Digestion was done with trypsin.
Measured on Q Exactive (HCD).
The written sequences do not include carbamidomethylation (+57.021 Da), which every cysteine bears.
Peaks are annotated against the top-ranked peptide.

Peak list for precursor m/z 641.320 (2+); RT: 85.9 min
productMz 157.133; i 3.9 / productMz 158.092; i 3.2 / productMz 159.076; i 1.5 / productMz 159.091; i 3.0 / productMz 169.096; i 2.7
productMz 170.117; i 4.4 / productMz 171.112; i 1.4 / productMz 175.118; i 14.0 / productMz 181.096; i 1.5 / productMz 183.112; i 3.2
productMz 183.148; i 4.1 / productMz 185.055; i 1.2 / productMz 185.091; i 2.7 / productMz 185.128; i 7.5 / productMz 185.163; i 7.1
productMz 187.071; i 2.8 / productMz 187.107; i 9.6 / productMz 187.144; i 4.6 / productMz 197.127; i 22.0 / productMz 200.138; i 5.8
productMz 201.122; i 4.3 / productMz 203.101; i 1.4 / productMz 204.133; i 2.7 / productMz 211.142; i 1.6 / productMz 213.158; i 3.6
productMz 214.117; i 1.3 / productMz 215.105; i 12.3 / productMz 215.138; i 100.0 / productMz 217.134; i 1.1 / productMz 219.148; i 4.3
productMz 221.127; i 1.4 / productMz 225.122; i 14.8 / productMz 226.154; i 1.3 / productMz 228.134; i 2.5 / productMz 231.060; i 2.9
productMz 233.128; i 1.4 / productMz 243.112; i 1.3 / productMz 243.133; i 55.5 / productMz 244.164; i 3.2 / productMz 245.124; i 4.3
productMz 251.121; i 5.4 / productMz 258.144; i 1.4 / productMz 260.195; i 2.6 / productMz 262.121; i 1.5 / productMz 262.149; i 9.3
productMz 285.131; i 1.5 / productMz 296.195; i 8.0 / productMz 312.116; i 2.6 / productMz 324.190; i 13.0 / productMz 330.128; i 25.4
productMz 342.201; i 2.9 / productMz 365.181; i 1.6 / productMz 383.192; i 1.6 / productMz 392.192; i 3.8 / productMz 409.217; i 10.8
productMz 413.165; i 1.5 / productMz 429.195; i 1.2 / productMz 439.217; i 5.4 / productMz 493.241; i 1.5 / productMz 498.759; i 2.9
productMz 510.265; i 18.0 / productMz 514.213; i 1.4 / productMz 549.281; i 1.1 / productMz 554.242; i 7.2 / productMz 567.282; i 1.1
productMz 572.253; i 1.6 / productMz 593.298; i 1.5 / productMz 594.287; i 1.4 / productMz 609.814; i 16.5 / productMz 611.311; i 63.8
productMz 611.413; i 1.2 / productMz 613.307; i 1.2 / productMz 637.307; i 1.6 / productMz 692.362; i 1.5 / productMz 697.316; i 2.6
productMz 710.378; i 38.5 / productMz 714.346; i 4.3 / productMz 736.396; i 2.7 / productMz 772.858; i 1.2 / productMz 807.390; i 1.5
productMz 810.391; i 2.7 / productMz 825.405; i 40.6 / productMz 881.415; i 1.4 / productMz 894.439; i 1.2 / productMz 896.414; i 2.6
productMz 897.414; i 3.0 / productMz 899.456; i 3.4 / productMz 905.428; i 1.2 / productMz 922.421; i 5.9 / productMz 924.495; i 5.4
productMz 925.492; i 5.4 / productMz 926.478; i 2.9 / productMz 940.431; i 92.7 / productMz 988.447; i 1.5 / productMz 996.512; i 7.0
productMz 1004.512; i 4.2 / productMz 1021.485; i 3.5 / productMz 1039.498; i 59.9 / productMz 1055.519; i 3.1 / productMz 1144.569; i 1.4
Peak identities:
175.12,y1
262.15,y2
409.22,y3
510.27,y4
611.31,y5
710.38,y6
825.41,y7
940.43,y8
1039.50,y9
243.13,b2
342.20,b3
572.25,b5
158.09,y1-17
245.12,y2-17
392.19,y3-17
493.24,y4-17
593.30,y5-18
594.29,y5-17
692.36,y6-18
807.39,y7-18
922.42,y8-18
1021.49,y9-18
225.12,b2-18
324.19,b3-18
439.22,b4-18
554.24,b5-18
215.14,a2
183.11,internal-VT-18
185.09,internal-TT-18
185.16,internal-LV-28
201.12,internal-VT
203.10,internal-TT
213.16,internal-LV
231.06,internal-DD
330.13,internal-VDD
429.20,internal-VDDV
Candidate: ELVDDVTTFSR [99%]
Chemical formula: C55H88N14O21
Calculated mass: 1280.6248 Da
Intensity explained: 74%
Backbone bonds with an ion: 9 of 10
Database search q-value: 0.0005
Observed mass: 1280.625 Da